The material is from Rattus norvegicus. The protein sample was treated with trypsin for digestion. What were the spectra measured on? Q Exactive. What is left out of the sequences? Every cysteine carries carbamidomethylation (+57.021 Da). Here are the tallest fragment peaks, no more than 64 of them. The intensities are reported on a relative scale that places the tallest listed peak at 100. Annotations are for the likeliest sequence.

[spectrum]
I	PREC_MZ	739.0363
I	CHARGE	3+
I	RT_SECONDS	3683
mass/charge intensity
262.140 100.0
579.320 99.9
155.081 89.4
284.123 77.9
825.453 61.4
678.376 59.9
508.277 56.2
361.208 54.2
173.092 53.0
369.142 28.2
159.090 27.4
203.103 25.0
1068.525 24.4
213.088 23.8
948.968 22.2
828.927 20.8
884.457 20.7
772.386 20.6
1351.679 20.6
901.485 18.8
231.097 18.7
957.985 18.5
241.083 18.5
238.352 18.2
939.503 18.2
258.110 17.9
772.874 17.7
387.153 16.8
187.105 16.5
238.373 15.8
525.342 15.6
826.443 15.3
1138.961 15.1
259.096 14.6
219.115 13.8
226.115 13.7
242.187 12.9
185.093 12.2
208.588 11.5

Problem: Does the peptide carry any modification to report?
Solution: Yes, this peptide carries oxidation on M10.

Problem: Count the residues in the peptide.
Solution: It contains 19 residues.

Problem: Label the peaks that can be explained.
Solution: 262.140 is y2 +DK; 361.208 is y3 +V; 508.277 is y4 +F; 579.320 is y5 +A; 678.376 is y6 +V; 825.453 is y7 +F; 939.503 is y8 +N; 1068.525 is y9 +E; 772.386 is y13^2; 828.927 is y14^2 +L; 173.092 is b2 +AT; 884.457 is y15-17^2; 948.968 is y16-17^2; 155.081 is b2-18; 284.123 is b3-18; 203.103 is internal TE-28; 213.088 is internal TE-18; 219.115 is internal AF; 231.097 is internal TE; 242.187 is internal LK; 258.110 is internal EQ; 369.142 is internal EEQ-18; 387.153 is internal EEQ

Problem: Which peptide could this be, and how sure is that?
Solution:
  ATEEQLKTVM[Oxidation]ENFVAFVDK [0.99]

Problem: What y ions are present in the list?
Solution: y2, y3, y4, y5, y6, y7, y8, y9, y13 and y14.

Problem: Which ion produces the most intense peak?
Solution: m/z: 262.140 | Ion: y2 | Description: the last 2 residues (DK), charge 1+